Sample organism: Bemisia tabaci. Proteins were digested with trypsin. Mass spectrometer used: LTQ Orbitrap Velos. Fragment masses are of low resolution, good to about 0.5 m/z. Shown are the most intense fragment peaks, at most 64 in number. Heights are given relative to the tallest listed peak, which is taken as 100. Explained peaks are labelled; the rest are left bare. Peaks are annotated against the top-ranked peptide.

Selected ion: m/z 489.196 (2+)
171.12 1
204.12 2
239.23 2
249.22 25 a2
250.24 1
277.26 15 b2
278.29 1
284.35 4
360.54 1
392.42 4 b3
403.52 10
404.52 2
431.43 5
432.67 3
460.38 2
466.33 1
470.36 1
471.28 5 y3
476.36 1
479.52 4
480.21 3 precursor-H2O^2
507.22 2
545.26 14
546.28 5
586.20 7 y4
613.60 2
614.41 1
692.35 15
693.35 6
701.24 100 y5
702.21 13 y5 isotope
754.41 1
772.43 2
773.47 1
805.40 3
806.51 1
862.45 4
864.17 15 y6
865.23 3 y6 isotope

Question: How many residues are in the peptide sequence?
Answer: Number of residues: 7.

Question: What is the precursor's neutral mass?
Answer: 976.377 Da, the result of (m/z minus 1.00728) times 2.

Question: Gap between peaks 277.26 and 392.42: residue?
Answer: The spacing comes out at 115.16. That corresponds to aspartate (D), residue mass 115.03.

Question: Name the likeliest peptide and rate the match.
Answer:
  IYDDC[+45.9877]FR, confident, 99%

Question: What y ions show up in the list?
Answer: y3, y4, y5 and y6.